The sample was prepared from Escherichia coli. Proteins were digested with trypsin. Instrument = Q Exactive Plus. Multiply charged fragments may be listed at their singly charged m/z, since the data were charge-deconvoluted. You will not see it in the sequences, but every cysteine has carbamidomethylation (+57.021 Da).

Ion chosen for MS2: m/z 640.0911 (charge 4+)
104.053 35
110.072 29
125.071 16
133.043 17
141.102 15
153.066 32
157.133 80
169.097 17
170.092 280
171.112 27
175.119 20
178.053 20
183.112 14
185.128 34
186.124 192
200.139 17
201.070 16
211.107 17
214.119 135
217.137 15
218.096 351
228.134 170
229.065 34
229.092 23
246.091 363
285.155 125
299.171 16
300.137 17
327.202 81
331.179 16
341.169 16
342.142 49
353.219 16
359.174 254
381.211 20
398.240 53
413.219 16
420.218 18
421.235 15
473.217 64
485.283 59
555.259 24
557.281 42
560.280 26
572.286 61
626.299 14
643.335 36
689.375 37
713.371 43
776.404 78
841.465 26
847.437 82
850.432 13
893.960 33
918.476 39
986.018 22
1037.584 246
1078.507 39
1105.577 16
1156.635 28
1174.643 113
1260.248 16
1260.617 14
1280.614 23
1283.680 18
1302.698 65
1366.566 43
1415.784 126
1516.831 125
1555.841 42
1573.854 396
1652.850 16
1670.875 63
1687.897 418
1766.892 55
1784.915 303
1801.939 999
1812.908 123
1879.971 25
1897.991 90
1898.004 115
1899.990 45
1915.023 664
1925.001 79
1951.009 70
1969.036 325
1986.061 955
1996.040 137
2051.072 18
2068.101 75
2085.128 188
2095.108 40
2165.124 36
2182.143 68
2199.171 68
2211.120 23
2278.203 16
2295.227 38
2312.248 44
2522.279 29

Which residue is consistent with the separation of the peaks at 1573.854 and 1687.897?
Gap: 114.043 | Match: asparagine (N) | Residue mass: 114.043

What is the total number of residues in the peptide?
Residue count: 24.

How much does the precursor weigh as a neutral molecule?
2556.335 Da, found by subtracting 1.00728 from the m/z and multiplying the difference by 4.

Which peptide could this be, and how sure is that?
NMINVALNNGTLQHPVKGVHTGSR
Confidence: high, 99%

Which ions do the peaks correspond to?
y17 1801.939
y19 1986.061
y18 1915.023
y16 1687.897
y15 1573.854
b2 246.091
a2 218.096
y19-NH3 1969.036
y17-NH3 1784.915
b3 359.174
y10 1037.584
int KG 186.124
y20 2085.128
int IN 228.134
int NV 214.119
y13 1415.784
y14 1516.831
int NVA 285.155
y18-NH3 1898.004
y11 1174.643
int INV 327.202
int AL-CO 157.133
y20-NH3 2068.101
y21 2199.171
y21-NH3 2182.143
y12 1302.698
b4 473.217
y16-NH3 1670.875
b5 572.286
int INVA 398.240
y22 2312.248
y7 713.371
y15-H2O 1555.841
y5 557.281
y22-NH3 2295.227
imm. M 104.053
int AL 185.128
b2-NH3 229.065
imm. H 110.072
y22²⁺ 1156.635
int VA 171.112
y8 841.465
b5-NH3 555.259
int NN 229.092
y1 175.119
y4 420.218
int IN-CO 200.139
b22-H2O 2278.203
int ALN 299.171
a3 331.179
y8²⁺ 421.235
b6-NH3 626.299
b16-NH3²⁺ 850.432

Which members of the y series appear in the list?
y1, y4, y5, y7, y8, y10, y11, y12, y13, y14, y15, y16, y17, y18, y19, y20, y21 and y22.

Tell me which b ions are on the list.
b2, b3, b4 and b5.

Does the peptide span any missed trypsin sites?
Missed cleavage count: 1; located after K17.

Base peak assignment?
mz=1801.939; ion=y17; description=the last 17 residues (NNGTLQHPVKGVHTGSR), charge 1+